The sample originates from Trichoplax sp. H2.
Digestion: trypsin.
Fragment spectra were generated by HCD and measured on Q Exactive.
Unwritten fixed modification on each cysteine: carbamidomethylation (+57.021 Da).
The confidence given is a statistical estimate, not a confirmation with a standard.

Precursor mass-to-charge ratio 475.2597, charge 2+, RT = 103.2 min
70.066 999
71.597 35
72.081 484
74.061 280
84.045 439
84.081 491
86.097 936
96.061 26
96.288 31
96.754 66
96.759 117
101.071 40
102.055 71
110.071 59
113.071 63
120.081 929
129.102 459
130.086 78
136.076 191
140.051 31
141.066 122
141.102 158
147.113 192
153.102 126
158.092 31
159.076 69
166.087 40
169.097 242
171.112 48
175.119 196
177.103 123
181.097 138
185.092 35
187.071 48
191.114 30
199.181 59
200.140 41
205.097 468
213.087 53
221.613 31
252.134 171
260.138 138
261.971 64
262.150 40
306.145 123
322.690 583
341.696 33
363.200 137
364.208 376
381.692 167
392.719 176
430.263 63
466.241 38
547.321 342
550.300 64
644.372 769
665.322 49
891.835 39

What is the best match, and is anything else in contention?
FGTPALTSR (0.99)

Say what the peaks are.
175.119 (y1), 262.150 (y2), 363.200 (y3), 547.321 (y5), 644.372 (y6), 322.690 (y6(2+)), 205.097 (b2), 306.145 (b3), 158.092 (y1-17), 364.208 (y7-18(2+)), 392.719 (y8-18(2+)), 177.103 (a2), 141.066 (internal GT-18), 141.102 (internal PA-28), 159.076 (internal GT), 169.097 (internal PA), 70.066 (P immonium), 74.061 (T immonium), 86.097 (L/I immonium), 120.081 (F immonium)

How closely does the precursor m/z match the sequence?
Compared with the calculated m/z (475.2587), the error amounts to +2.1 ppm.

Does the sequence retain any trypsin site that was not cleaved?
Zero.